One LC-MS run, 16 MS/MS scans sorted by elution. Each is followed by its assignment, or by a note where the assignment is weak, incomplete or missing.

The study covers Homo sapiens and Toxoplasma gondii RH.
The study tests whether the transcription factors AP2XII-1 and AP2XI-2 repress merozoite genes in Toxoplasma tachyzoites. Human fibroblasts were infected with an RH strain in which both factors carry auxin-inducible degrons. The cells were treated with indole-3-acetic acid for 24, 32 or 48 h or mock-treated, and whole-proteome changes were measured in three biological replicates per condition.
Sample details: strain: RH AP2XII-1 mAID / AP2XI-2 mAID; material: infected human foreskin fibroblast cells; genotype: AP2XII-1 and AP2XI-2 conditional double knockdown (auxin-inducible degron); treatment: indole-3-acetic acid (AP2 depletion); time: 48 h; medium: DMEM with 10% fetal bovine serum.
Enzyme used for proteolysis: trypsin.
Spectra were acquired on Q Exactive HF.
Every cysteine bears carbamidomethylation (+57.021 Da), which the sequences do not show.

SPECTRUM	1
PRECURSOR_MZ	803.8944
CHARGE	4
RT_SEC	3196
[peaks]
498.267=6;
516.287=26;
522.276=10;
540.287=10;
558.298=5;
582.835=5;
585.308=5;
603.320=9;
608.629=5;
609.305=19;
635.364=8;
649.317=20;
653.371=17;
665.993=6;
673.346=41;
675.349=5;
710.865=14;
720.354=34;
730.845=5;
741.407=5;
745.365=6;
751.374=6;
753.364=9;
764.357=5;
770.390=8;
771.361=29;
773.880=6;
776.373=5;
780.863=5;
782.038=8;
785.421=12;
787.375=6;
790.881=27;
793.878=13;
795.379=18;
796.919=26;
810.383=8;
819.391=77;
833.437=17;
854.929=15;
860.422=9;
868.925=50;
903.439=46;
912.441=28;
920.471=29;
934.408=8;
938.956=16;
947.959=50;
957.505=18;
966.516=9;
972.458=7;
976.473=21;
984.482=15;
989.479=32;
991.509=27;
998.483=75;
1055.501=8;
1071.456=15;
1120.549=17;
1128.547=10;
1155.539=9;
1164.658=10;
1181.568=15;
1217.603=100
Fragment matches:
649.32  y6
720.35  y7 +A
833.44  y8 +L
920.47  y9 +S
991.51  y10 +A
1120.55  y11 +E
1217.60  y12 +P
609.31  y12++
603.32  b12++
675.35  b14++ +GS
710.87  b15++ +A
790.88  b16++ +C
819.39  b17++ +G
868.93  b18++ +V
912.44  b19++ +S
608.63  b19+++
947.96  b20++ +A
998.48  b21++ +T
665.99  b21+++
903.44  y9-NH3
810.38  b17-H2O++
938.96  b20-H2O++
989.48  b21-H2O++
1181.57  b25-H2O++
Peptide: KPGEPAPSTRPSGSACGVSATPEASLASQESAK
Assignment confidence: fairly high
Mass error: +2.2 ppm; Cleavages seen: 15 of 32; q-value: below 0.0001; Protein: Cyclic phosphodiesterase-like protein (TGRH88_063530, A0A7J6JVE8)

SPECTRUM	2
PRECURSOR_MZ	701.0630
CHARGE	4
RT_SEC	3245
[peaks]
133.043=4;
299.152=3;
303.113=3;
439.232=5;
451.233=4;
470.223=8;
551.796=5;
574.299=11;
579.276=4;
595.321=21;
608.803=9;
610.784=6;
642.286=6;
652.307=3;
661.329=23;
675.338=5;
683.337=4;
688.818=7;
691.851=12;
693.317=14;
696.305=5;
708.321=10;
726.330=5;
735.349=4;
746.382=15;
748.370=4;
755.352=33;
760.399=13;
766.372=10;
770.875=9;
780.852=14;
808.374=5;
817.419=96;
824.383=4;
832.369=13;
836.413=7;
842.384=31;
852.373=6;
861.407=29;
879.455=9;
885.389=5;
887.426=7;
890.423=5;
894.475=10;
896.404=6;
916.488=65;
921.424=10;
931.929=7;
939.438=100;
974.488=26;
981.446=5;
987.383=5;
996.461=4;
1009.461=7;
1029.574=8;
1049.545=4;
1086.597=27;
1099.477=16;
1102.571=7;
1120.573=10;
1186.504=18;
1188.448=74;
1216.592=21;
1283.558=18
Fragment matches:
439.23  y3 +TYR
595.32  y5 +GV
755.35  y6 +C
842.38  y7 +S
939.44  y8 +P
470.22  y8++
1099.48  y9 +C
1186.50  y10 +S
1283.56  y11 +P
642.29  y11++
832.37  y15++
303.11  b3 +AAC
808.37  b15++
824.38  y7-H2O
921.42  y8-H2O
579.28  internal-PACLH
133.04  Imm-C(cam)
Peptide: AACPACLHEKPPDAPSCPSCGVTYR
Assignment confidence: fairly high
Mass error: +1.4 ppm; Cleavages seen: 10 of 24; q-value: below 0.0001; Protein: Glutaredoxin domain-containing protein (BN1205_080820, B9Q1D6)

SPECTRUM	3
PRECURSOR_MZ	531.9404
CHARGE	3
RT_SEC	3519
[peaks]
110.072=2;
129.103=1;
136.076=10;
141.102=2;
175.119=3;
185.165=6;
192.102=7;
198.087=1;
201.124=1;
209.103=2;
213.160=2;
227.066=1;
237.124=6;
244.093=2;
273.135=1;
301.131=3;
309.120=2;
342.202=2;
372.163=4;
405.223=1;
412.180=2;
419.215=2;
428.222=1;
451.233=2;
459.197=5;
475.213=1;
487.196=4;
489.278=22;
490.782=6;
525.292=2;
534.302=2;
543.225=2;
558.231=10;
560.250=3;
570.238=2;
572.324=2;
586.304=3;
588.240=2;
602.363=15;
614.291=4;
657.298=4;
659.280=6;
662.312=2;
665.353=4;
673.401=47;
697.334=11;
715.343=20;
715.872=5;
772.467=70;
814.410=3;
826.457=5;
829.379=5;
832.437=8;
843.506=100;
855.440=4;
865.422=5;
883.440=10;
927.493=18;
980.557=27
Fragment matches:
175.12  y1 +R
489.28  y5
602.36  y6 +I
673.40  y7 +A
772.47  y8 +V
843.51  y9 +A
980.56  y10 +H
490.78  y10++
572.32  y11++ +Y
665.35  y13++ +GE
715.87  y14++ +T
237.12  a2
201.12  internal-IS
209.10  internal-HA
273.14  internal-YH-CO
301.13  internal-YH
487.20  internal-GEYH
110.07  Imm-H
136.08  Imm-Y
Peptide: YTGEYHAVAISGAVR
Assignment confidence: high
Mass error: +2.9 ppm; Cleavages seen: 10 of 14; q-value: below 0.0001; Protein: 40S ribosomal protein S21 (BN1205_075000, A0A125YS47)

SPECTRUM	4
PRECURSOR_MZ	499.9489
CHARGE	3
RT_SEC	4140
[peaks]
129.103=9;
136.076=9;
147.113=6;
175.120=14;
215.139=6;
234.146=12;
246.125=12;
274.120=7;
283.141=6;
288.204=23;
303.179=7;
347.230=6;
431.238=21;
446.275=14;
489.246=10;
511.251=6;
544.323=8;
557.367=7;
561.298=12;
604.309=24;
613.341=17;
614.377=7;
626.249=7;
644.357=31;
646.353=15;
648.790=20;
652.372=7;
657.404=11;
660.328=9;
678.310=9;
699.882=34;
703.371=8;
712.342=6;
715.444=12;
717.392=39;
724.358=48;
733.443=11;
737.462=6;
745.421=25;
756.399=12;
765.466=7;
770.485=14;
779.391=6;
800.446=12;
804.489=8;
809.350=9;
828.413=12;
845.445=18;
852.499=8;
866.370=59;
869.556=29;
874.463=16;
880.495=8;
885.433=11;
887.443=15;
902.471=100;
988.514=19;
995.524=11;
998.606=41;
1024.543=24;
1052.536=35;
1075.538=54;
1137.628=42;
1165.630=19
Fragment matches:
147.11  y1 +K
234.15  y2 +S
347.23  y3 +I
614.38  y6 +PGI
770.49  y7 +R
869.56  y8 +V
998.61  y9 +E
699.88  y13++
511.25  b10-NH3++
129.10  a2
Peptide: VGDDIEVRPGIISK
Assignment confidence: fairly high
Mass error: +3.3 ppm; Cleavages seen: 8 of 13; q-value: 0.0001; Protein: protein-synthesizing GTPase (BN1205_061320, B9PW44)

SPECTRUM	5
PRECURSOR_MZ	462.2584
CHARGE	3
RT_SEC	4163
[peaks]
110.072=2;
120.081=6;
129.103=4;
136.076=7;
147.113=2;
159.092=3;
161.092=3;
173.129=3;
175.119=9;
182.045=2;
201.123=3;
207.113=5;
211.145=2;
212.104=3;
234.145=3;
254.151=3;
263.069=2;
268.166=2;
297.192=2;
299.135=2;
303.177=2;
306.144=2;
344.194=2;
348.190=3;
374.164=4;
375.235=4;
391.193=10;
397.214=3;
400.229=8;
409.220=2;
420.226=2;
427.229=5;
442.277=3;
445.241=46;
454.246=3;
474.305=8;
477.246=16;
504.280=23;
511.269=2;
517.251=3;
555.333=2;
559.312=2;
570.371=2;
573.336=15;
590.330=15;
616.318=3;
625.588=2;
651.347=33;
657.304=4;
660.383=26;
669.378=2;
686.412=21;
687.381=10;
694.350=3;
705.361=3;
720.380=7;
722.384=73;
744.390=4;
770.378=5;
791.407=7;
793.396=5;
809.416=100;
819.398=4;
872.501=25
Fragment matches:
147.11  y1 +K
348.19  y4 +GSG
445.24  y5 +P
573.34  y6 +K
872.50  y8 +WL
129.10  y1-H2O
427.23  y5-H2O
590.33  y12-NH3++
161.09  a2
212.10  internal-GGP
268.17  internal-GPL
299.14  internal-SGGP
454.25  internal-GPLW
159.09  Imm-W
Peptide: TSGGPLWLKPGSGK
Assignment confidence: fairly high
Mass error: +1.7 ppm; Cleavages seen: 5 of 13; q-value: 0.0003; Protein: Uncharacterized protein (TGRH88_008030, A0A7J6KD13)
Looks chimeric with: LSAFLSER [z=2] - y1 175.12, b2 201.12, y3 391.19, y4 504.28, y5 651.35, y6 722.38, y7 809.42

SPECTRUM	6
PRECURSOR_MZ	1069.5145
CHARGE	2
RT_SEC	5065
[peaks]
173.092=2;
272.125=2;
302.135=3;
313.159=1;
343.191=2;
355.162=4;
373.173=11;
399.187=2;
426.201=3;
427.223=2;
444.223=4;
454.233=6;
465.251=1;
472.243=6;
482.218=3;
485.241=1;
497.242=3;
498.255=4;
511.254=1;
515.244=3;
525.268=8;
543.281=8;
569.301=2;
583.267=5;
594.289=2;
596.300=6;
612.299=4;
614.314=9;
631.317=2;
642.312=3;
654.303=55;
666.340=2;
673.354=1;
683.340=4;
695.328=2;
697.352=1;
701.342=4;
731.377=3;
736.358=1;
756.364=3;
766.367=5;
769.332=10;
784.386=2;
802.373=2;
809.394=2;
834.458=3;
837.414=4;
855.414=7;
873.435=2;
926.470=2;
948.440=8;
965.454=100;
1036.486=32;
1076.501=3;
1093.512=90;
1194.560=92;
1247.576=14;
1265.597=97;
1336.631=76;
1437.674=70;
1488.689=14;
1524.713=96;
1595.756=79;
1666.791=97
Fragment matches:
482.22  y3 +FCR
583.27  y4 +T
654.30  y5 +A
769.33  y6 +D
965.45  y8 +PV
1036.49  y9 +A
1093.51  y10 +G
1194.56  y11 +T
1265.60  y12 +A
1336.63  y13 +A
1437.67  y14 +T
1524.71  y15 +S
1595.76  y16 +A
1666.79  y17 +A
173.09  b2 +TA
302.14  b3 +E
373.17  b4 +A
472.24  b5 +V
543.28  b6 +A
614.31  b7 +A
701.34  b8 +S
873.44  b10 +TA
1247.58  y12-H2O
355.16  b4-H2O
454.23  b5-H2O
525.27  b6-H2O
596.30  b7-H2O
683.34  b8-H2O
784.39  b9-H2O
673.35  a8
272.13  internal-AEA
Peptide: TAEAVAASTAATGAPVDATFCR
Assignment confidence: high
Mass error: +1.6 ppm; Cleavages seen: 17 of 21; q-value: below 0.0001; Protein: dTMP kinase (BN1205_050860, B9Q3B9)

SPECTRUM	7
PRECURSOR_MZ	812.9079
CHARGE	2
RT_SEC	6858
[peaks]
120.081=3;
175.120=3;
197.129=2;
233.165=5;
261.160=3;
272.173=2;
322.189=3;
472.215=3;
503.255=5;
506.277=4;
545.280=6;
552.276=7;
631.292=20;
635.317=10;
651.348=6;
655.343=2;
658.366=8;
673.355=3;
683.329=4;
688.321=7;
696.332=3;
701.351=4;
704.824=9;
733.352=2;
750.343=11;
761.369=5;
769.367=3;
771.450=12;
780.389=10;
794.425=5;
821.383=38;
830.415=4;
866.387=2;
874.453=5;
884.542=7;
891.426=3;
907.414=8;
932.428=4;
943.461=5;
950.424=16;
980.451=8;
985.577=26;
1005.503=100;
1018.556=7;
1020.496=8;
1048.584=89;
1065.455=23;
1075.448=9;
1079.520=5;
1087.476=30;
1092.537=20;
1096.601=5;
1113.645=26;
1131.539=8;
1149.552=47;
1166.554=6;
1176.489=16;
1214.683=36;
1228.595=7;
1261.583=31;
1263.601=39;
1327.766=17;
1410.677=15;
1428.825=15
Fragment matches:
175.12  y1 +R
322.19  y2 +F
552.28  y4 +TE
651.35  y5 +V
780.39  y6 +E
1005.50  y8 +PQ
503.26  y8++
1092.54  y9 +S
1149.55  y10 +G
1263.60  y11 +N
1410.68  y12 +F
891.43  y7-NH3
1131.54  y10-H2O
197.13  b2-H2O
120.08  Imm-F
Peptide: LTFNGSPQEVTEFR
Assignment confidence: high
Mass error: +7.4 ppm; Cleavages seen: 10 of 13; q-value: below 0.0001; Protein: Cof family hydrolase subfamily protein (BN1205_103640, A0A125YMN2)

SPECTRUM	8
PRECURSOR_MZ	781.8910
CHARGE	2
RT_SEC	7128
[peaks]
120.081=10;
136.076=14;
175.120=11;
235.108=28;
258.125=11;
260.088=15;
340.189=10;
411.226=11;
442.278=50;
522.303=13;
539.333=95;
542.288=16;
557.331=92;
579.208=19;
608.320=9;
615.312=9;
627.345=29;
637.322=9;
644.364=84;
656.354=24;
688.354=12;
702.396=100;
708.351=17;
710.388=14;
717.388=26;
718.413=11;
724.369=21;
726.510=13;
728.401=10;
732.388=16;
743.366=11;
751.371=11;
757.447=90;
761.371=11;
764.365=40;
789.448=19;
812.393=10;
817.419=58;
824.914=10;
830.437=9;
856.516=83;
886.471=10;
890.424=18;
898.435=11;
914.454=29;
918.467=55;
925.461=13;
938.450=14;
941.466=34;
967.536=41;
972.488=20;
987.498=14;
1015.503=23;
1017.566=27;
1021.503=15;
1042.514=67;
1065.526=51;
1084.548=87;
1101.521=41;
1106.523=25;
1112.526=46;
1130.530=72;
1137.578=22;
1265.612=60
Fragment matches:
557.33  y5
644.36  y6 +S
757.45  y7 +L
856.52  y8 +V
579.21  b5
235.11  a2
340.19  internal-PLE
411.23  internal-PLEA
120.08  Imm-F
Peptide: DFDNSQVLSPLEAK
Assignment confidence: fairly high
Mass error: +3.2 ppm; Cleavages seen: 5 of 13; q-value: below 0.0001; Protein: Transcription factor/nuclear export subunit 2 (BN1205_018210, V4Z7M7)
Looks chimeric with: ERELVTEGESIVAVHGM(ox)KEEVAGSSNLLK [z=4] - b5 627.35, y7 718.41, b6 728.40, y8 789.45, y10 1017.57, b10 1130.53

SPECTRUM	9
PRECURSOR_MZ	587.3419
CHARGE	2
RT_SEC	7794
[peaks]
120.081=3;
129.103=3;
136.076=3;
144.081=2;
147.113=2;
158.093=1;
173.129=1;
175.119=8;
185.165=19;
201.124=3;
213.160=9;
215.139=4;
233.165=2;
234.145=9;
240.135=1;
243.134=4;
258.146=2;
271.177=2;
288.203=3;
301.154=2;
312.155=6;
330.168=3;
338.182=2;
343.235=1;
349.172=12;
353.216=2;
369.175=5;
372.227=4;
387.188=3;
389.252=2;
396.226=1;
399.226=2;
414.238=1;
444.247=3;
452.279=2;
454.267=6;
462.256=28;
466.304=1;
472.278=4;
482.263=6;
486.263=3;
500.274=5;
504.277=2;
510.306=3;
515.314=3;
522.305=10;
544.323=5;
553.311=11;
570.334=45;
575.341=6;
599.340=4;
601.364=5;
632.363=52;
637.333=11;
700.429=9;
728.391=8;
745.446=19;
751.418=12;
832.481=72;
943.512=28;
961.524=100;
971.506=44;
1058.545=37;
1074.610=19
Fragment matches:
147.11  y1 +K
234.15  y2 +S
349.17  y3 +D
462.26  y4 +L
575.34  y5 +I
632.36  y6 +G
745.45  y7 +L
832.48  y8 +S
961.52  y9 +E
1074.61  y10 +L
213.16  b2 +VL
599.34  b6
129.10  y1-H2O
444.25  y4-H2O
943.51  y9-H2O
185.17  a2
173.13  internal-SL-CO
201.12  internal-SL
215.14  internal-LE-CO
240.14  internal-SLG-H2O
243.13  internal-LE
258.15  internal-SLG
312.16  internal-LES-H2O
330.17  internal-LES
387.19  internal-ESLG
399.23  internal-GILD
Peptide: VLESLGILDSK
Assignment confidence: high
Mass error: +3.4 ppm; Cleavages seen: 10 of 10; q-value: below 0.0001; Protein: Microneme protein 21 (TGRH88_042550, A0A7J6K0L7)

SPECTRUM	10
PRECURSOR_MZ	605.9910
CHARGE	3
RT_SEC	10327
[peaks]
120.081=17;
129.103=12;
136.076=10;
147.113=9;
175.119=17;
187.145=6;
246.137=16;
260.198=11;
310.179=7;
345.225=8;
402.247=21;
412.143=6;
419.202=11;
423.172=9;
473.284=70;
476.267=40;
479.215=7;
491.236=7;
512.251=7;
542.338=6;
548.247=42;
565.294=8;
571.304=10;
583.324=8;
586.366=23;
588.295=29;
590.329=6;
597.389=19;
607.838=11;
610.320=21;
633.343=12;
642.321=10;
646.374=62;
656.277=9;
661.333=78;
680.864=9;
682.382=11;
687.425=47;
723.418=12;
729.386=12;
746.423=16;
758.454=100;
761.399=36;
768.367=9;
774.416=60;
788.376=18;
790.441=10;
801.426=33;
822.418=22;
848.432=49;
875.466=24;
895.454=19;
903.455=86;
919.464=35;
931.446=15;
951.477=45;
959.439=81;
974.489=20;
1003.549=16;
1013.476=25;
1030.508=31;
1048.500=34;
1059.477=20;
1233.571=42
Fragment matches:
175.12  y1 +R
345.23  y3 +AV
402.25  y4 +G
473.28  y5 +A
586.37  y6 +I
758.45  y8 +AT
959.44  b9
129.10  a2
931.45  a9
120.08  Imm-F
Peptide: GVLM(ox)SHGNFVATIAGAVR
Assignment confidence: fairly high
Mass error: +2.8 ppm; Cleavages seen: 7 of 17; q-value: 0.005; Protein: Long-chain fatty acid CoA ligase, putative (BN1205_103635, V4YTZ2)

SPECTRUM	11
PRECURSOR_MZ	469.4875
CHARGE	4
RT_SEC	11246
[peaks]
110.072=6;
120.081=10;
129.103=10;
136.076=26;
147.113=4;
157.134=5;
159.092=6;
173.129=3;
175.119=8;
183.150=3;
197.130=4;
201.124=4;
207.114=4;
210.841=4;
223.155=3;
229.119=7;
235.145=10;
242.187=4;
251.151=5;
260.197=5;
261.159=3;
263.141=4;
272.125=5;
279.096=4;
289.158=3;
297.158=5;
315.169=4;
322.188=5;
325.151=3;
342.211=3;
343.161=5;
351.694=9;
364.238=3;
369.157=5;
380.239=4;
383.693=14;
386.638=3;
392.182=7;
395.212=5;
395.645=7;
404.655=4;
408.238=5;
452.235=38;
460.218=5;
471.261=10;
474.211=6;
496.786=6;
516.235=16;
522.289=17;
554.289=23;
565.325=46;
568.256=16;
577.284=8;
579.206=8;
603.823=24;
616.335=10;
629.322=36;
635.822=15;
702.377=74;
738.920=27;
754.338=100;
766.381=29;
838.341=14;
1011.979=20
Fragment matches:
175.12  y1 +R
516.24  y4 +GHM(ox)
629.32  y5 +L
766.38  y6 +H
383.69  y6++
554.29  y9++ +DLL
635.82  y10++ +Y
263.14  b2 +VY
452.24  y4-CH4SO
565.33  y5-CH4SO
702.38  y6-CH4SO
351.69  y6-CH4SO++
522.29  y9-CH4SO++
603.82  y10-CH4SO++
235.15  a2
272.13  internal-DGV
343.16  internal-ADGV
364.24  internal-LLH
392.18  internal-YDL
110.07  Imm-H
136.08  Imm-Y
Peptide: VYADGVYDLLHLGHM(ox)R
Assignment confidence: high
Mass error: +3.4 ppm; Cleavages seen: 7 of 15; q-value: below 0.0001

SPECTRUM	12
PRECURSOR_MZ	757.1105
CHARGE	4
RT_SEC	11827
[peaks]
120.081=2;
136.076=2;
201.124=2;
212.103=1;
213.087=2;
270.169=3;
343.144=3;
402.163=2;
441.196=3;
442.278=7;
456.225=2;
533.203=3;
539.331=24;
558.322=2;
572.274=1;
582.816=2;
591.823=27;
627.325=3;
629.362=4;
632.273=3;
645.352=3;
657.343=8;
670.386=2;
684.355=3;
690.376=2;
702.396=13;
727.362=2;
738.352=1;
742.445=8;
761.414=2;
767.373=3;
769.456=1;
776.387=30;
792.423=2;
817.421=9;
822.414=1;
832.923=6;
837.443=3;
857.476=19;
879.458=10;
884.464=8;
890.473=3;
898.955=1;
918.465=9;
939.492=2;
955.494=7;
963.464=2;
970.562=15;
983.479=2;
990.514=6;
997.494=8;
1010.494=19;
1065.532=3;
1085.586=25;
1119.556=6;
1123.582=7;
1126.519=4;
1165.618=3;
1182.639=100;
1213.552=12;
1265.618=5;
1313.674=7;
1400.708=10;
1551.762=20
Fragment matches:
442.28  y4
539.33  y5 +P
270.17  y5++
702.40  y6 +Y
817.42  y7 +D
918.47  y8 +T
1065.53  y9 +F
1265.62  y11 +EA
402.16  b5
533.20  b6 +M
632.27  b7 +V
1119.56  y10-NH3
120.08  Imm-F
136.08  Imm-Y
Peptide: SGDAAMVNM(ox)EPSKPMVVEAFTDYPPLGR
Assignment confidence: low
Could also be: SGDAAMVNMEPSKPM(ox)VVEAFTDYPPLGR, low
Protein: Elongation factor 1-alpha (BN1205_013060, A0A0F7US18)
Looks chimeric with: AGDFLMSFSPNSIK [z=2] - y5 558.32, y7 792.42, y8 879.46, y9 1010.49, y10 1123.58

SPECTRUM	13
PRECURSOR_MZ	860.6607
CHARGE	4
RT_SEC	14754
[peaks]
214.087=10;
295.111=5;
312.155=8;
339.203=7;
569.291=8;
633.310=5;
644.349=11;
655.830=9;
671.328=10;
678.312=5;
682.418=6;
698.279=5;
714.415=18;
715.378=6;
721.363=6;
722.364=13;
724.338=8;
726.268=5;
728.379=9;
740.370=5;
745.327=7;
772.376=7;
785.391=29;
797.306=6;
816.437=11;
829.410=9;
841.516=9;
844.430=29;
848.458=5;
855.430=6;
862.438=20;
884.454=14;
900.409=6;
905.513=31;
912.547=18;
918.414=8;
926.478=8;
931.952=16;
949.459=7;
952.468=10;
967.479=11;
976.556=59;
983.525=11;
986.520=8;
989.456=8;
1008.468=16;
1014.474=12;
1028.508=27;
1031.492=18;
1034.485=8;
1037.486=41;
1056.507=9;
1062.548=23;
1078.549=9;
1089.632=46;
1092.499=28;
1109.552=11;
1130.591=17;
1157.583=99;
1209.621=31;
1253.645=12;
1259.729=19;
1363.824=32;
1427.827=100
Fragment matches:
678.31  y5
949.46  y8 +TAV
1062.55  y9 +L
1209.62  y10 +F
722.36  y12++ +PH
1157.58  y20++
1037.49  y28+++
312.16  b3-H2O
Peptide: DTLAGESDEAHPPQFSLSNPHFLTAVCEELK
Assignment confidence: low
Looks chimeric with: FM(ox)PAGLIAGASLLM(ox)VAK [z=2] - b2 295.11, b6 633.31, y9 905.51, y11 1089.63, y13 1259.73, y15 1427.83

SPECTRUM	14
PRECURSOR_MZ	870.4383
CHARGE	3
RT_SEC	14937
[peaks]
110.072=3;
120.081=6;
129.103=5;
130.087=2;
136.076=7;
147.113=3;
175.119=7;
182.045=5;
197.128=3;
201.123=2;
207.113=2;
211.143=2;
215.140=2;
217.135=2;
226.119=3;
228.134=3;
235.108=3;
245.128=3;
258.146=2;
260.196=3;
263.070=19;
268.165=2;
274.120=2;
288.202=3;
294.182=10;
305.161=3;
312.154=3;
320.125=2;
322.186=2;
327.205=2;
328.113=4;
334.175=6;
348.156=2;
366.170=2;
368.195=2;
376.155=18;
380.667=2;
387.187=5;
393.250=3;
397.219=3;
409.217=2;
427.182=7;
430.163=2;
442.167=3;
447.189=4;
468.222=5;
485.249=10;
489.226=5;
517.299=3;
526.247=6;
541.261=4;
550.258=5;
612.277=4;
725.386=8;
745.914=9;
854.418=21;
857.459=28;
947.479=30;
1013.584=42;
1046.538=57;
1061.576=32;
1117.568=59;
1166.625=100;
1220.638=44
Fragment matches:
147.11  y1 +K
294.18  y2 +F
393.25  y3 +V
197.13  y3++
1220.64  y11
1046.54  y19++
1117.57  y21++ +AA
263.07  b2 +DM(ox)
376.16  b3 +L
447.19  b4 +A
129.10  y1-H2O
130.09  y1-NH3
368.20  y7-H2O++
312.15  b3-CH4SO
348.16  a3
120.08  Imm-F
Peptide: DM(ox)LAAGTTEVDLRPIQEGMTAVFK
Assignment confidence: fairly high
Mass error: +2.1 ppm; Cleavages seen: 8 of 23; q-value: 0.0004; Protein: Putative ubiquinol cytochrome c oxidoreductase (BN1205_011400, V4ZBR1)

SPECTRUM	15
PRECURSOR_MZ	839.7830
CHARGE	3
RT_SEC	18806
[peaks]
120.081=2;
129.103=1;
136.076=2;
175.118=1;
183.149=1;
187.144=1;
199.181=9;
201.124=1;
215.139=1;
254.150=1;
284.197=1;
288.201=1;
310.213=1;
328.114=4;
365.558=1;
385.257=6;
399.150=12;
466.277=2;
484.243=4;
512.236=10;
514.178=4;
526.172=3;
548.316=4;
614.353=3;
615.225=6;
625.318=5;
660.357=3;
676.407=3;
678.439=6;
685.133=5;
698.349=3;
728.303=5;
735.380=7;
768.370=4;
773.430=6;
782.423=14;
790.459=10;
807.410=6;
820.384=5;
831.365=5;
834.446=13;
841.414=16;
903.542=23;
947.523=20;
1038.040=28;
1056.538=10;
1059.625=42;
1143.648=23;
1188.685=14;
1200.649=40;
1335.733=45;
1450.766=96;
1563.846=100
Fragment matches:
175.12  y1 +R
288.20  y2 +L
385.26  y3 +P
548.32  y4 +Y
676.41  y5 +K
790.46  y6 +N
903.54  y7 +I
1059.63  y9 +GV
1188.69  y10 +E
1335.73  y11 +F
1450.77  y12 +D
1563.85  y13 +I
782.42  y13++
1038.04  y18++
773.43  y6-NH3
310.21  b3-H2O
199.18  a2
187.14  internal-IT-CO
215.14  internal-IT
328.11  internal-DPD
399.15  internal-PDDA
512.24  internal-PDDAI
625.32  internal-PDDAII
120.08  Imm-F
136.08  Imm-Y
Peptide: IITDPDDAIIDFEGVINKYPLR
Assignment confidence: high
Mass error: +4.3 ppm; Cleavages seen: 13 of 21; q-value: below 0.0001; Protein: Signal peptidase complex subunit 3 (BN1205_007730, B9Q2U1)
Looks chimeric with: FRENLIYTYIGPVLVSVNPYR [z=3] - y6 735.38, y7 834.45, y8 947.52, y10 1143.65

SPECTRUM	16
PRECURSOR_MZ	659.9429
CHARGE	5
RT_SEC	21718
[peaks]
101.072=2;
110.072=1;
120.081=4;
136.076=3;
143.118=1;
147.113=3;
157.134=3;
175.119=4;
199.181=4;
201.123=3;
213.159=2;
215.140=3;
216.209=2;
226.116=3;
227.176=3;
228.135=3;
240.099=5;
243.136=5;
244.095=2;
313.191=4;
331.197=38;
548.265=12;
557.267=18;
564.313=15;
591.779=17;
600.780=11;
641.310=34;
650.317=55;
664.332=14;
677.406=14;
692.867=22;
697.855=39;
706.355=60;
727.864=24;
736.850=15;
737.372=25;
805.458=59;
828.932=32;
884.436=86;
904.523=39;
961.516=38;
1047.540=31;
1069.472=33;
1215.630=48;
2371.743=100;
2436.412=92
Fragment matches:
147.11  y1 +K
331.20  y3 +PS
1215.63  y11
828.93  y15++
557.27  b9++
650.32  b11++ +VS
313.19  y3-H2O
727.86  y13-H2O++
884.44  y16-NH3++
548.27  b9-H2O++
641.31  b11-H2O++
697.86  b12-H2O++
101.07  Imm-Q
110.07  Imm-H
Peptide: M(ox)LTHKEDEIVSLVQALEQGLDQVEKDPSK
Assignment confidence: low